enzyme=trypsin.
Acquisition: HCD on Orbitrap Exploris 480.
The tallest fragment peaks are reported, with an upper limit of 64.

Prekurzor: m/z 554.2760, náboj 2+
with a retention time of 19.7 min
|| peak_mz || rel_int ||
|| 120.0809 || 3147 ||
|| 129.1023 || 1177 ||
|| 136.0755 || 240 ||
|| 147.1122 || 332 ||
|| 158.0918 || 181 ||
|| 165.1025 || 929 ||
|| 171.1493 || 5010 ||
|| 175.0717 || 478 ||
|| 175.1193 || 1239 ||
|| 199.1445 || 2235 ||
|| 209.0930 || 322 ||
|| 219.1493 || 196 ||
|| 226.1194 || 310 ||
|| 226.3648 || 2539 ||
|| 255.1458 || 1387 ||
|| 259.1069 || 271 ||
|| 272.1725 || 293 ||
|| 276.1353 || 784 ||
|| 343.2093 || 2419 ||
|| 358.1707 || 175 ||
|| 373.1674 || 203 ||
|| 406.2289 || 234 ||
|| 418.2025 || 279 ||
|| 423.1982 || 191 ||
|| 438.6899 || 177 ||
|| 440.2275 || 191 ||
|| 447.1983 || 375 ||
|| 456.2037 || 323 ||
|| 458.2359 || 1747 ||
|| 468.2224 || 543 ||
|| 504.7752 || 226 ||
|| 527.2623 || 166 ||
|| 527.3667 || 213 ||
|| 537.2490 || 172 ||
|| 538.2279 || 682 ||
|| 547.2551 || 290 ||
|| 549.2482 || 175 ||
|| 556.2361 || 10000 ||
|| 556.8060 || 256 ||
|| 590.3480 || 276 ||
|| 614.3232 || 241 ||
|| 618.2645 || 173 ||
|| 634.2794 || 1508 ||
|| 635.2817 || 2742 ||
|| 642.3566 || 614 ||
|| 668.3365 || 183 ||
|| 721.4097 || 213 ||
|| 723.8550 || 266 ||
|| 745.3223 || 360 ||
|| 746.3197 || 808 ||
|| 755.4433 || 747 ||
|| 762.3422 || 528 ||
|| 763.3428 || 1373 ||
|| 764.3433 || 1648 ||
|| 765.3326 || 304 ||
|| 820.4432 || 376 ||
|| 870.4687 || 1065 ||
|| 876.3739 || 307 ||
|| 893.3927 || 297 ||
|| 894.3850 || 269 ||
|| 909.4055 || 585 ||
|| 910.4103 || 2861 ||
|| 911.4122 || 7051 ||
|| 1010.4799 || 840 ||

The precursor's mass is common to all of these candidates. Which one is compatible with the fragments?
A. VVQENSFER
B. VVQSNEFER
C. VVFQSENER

Pick C, VVFQSENER.

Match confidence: 0.99
Peak identities: 175.1193 is y1 +R, 418.2025 is y3 +NE, 547.2551 is y4 +E, 634.2794 is y5 +S, 762.3422 is y6 +Q, 909.4055 is y7 +F, 199.1445 is b2 +VV, 158.0918 is y1-NH3, 745.3223 is y6-NH3, 171.1493 is a2, 120.0809 is immonium F